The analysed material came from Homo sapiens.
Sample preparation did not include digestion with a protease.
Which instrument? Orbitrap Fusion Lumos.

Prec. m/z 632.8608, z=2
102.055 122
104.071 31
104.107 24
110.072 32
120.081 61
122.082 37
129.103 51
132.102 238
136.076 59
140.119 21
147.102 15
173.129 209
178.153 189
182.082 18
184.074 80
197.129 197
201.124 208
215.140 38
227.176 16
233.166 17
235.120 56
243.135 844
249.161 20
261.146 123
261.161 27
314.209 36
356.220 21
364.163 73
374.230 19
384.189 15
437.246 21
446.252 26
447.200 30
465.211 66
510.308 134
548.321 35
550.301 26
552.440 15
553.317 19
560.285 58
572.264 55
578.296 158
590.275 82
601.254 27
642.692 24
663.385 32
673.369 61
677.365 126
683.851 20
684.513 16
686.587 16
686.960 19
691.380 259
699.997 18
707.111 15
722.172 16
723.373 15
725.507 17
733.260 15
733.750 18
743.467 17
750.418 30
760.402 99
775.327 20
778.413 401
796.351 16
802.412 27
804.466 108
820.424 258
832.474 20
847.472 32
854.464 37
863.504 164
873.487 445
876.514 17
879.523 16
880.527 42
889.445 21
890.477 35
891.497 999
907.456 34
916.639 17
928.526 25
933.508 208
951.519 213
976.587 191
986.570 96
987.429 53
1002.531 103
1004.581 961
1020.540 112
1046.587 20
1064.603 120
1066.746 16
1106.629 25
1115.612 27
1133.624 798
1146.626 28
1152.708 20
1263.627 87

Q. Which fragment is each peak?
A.
- 132.102: y1 +I
- 261.146: y2 +E
- 374.230: y3 +L
- 854.464: y7
- 951.519: y8 +P
- 1064.603: y9 +L
- 201.124: b2 +SL
- 314.209: b3 +L
- 548.321: b5 +PH
- 677.365: b6 +E
- 778.413: b7 +T
- 891.497: b8 +L
- 446.252: b8^2
- 1004.581: b9 +L
- 1133.624: b10 +E
- 243.135: y2-H2O
- 356.220: y3-H2O
- 933.508: y8-H2O
- 1046.587: y9-H2O
- 760.402: b7-H2O
- 873.487: b8-H2O
- 437.246: b8-H2O^2
- 986.570: b9-H2O
- 1115.612: b10-H2O
- 173.129: a2
- 750.418: a7
- 863.504: a8
- 976.587: a9
- 197.129: int TL-H2O
- 215.140: int TL
- 227.176: int LL
- 235.120: int PH
- 364.163: int PHE
- 465.211: int PHET
- 578.296: int PHETL
- 691.380: int PHETLL
- 102.055: immonium E
- 110.072: immonium H

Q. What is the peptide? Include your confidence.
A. SLLPHETLLEI - 0.99

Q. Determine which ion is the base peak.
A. The signal at m/z 891.497 is annotated b8: the first 8 residues (SLLPHETL), charge 1+.

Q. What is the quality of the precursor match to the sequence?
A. Calculation gives m/z 632.8610, hence an error of -0.3 ppm.

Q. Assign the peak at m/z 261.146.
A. What appears at m/z 261.146 is y2, namely the last 2 residues (EI), charge 1+.

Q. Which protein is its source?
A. [Pyruvate dehydrogenase [acetyl-transferring]]-phosphatase 1, mitochondrial (PDP1, Q9P0J1), residues 166 to 176.